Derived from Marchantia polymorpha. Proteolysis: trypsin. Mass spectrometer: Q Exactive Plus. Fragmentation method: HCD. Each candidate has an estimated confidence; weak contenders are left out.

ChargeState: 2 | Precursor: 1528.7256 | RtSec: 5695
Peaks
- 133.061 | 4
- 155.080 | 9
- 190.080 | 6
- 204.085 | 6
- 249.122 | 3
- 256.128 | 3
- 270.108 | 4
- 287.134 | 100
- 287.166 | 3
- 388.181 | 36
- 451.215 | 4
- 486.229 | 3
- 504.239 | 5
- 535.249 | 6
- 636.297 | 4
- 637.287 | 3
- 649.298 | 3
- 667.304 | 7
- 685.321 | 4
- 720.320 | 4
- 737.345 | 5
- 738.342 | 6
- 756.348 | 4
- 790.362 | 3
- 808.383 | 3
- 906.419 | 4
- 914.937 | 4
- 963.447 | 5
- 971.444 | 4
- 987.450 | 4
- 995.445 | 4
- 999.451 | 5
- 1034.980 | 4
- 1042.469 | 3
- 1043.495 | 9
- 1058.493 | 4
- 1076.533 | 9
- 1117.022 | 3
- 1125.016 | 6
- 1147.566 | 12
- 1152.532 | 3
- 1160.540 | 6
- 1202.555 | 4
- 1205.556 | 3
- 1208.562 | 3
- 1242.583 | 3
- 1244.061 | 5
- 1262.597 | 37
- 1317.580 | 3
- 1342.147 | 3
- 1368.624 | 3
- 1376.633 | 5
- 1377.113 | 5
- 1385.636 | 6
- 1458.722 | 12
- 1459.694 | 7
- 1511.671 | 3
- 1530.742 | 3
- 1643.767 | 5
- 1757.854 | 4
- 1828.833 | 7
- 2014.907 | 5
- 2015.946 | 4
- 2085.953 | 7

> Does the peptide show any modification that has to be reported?
Nope.

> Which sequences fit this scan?
GPIENLSDHLADPVANNAWAYATTFTPGN
Confidence in the match: 0.99
Not ruled out: none

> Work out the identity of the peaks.
y3 287.13 | b12 1262.60 | y4 388.18 | b11 1147.57 | b14 1458.72 | b10 1076.53 | b20²⁺ 1043.50 | b2 155.08 | b22²⁺ 1160.54 | b21²⁺ 1125.02 | y5 535.25 | b26²⁺ 1385.64 | y2 190.08 | b9 963.45 | b26-H2O²⁺ 1376.63 | y7 737.35 | y9 971.44 | y3-NH3 270.11 | b18²⁺ 914.94 | b17 1757.85 | y1 133.06 | int(TTFT) 451.22 | y7-NH3 720.32 | b20-NH3²⁺ 1034.98 | b23-NH3²⁺ 1202.56 | b18-NH3²⁺ 906.42 | y6 636.30 | int(TF) 249.12 | y10 1042.47 | int(TPG) 256.13 | y23-NH3²⁺ 1208.56 | y8-H2O 790.36 | y8 808.38

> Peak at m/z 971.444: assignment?
Peak m/z 971.444 -> y9: the last 9 residues (YATTFTPGN), charge 1+.

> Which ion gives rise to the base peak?
mz=287.134; ion=y3; description=the last 3 residues (PGN), charge 1+

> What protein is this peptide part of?
Chlorophyll a-b binding protein, chloroplastic (AXG93_3698s1160, A0A176VXF1), residues 237 to 265.

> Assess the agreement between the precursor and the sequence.
Theoretical m/z 1528.7229; mass error +1.8 ppm.